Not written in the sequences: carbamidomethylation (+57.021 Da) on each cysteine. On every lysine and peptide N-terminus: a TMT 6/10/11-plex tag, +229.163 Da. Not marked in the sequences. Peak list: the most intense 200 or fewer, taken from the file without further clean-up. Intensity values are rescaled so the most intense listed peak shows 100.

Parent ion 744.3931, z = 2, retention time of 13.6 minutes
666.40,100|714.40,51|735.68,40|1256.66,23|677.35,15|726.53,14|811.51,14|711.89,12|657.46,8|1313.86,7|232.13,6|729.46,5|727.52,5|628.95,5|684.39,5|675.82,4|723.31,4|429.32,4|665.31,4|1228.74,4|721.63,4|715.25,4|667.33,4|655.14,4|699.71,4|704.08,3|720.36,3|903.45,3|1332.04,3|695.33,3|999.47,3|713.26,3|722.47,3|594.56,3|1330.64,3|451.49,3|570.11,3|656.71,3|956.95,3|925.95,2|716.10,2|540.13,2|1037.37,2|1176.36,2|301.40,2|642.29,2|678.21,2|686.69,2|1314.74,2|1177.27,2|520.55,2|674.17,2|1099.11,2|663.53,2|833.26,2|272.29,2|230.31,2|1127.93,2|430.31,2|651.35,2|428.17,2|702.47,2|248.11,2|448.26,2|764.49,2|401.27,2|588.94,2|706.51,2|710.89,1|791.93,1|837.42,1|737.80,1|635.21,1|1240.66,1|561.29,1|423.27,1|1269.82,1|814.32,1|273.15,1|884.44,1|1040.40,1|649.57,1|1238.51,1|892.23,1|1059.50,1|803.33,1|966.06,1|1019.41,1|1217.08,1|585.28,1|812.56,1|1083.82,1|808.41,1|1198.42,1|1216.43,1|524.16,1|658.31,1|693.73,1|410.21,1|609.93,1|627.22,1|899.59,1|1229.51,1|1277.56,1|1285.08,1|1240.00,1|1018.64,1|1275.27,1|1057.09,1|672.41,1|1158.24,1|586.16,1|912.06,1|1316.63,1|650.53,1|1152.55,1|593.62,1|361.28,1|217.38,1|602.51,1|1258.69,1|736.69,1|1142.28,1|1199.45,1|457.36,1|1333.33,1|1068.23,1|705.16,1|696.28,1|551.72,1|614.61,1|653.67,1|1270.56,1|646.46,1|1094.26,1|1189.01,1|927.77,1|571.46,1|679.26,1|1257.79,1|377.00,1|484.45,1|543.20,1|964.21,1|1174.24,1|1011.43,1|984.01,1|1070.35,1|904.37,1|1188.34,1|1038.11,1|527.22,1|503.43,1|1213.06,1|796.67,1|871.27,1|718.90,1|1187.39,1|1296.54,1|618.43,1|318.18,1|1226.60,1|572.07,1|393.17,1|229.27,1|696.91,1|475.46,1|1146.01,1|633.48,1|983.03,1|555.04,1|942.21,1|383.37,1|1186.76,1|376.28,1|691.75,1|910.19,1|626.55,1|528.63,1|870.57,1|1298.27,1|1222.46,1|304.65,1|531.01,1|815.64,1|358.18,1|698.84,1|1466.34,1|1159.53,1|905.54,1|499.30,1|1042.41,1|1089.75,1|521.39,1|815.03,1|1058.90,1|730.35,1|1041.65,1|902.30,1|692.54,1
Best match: AQPEHIISEGR and a sodium ion in place of a proton (+21.982 Da), position not fixed by the fragments, highly likely, 90%
Source protein: 3-mercaptopyruvate sulfurtransferase (Mpst, Q99J99)
Taxon: Mus musculus
Neutral mass: 1486.772 Da
Annotated peaks: 232.13 y2 | 811.51 y7 | 594.56 y10^2+ | 429.32 b2 | 677.35 b4 | 1256.66 b9 | 1228.74 a9 | 735.68 p-H2O^2+ | 430.31 b2 isotope | 678.21 b4 isotope | 812.56 y7 isotope | 1257.79 b9 isotope

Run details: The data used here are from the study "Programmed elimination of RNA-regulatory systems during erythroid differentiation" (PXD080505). Organisms in this study: Homo sapiens and Mus musculus. Conditions of this sample: material: sorted blood reticulocytes; method: TMT multiplexed, SPS-MS3 with FAIMS; fraction: BPRP fraction 07. The digest was prepared with trypsin. Dissociation method: CID. Fragment m/z values are accurate only to about 0.5.